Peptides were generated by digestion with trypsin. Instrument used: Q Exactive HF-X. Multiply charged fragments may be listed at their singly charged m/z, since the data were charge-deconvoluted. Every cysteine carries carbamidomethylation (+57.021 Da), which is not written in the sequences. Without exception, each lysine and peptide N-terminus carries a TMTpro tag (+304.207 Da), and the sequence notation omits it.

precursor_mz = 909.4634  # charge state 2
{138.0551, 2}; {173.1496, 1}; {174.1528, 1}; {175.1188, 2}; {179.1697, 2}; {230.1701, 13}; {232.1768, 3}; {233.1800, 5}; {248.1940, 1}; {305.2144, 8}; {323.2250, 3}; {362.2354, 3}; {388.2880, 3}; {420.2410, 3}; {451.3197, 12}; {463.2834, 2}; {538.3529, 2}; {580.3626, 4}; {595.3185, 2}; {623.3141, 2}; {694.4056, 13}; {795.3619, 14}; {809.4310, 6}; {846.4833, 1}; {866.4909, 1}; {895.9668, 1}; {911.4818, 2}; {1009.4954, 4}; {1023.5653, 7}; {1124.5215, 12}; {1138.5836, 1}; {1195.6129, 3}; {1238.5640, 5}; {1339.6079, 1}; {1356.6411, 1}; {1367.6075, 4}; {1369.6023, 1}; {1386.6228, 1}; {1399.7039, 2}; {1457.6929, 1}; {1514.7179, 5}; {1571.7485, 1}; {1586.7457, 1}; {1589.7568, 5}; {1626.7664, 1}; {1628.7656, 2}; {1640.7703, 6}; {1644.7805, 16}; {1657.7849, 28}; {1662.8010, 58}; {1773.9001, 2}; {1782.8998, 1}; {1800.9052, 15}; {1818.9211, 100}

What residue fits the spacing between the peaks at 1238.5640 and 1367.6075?
The spacing comes out at 129.0435. That corresponds to glutamate (E), residue mass 129.0426.

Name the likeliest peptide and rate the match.
1. GTCGDLTN[+0.9840]NEK 0.99

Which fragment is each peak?
ion	m/z
y1 +K	451.3197
y2 +E	580.3626
y3 +N	694.4056
y4 +N[+0.9840]	809.4310
y6 +LT	1023.5653
y7 +D	1138.5836
y8 +G	1195.6129
b1 +G	362.2354
b2 +T	463.2834
b3 +C	623.3141
b5 +GD	795.3619
b7 +LT	1009.4954
b8 +N[+0.9840]	1124.5215
b9 +N	1238.5640
b10 +E	1367.6075
a3	595.3185
a10	1339.6079
tag ion	305.2144

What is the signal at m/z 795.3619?
Peak m/z 795.3619 -> b5: the first 5 residues (GTCGD), charge 1+.

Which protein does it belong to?
Myosin-binding protein C, cardiac-type (LOC103059827, A0A9F2QZM3), residues 18 to 28.

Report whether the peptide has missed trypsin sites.
There are none.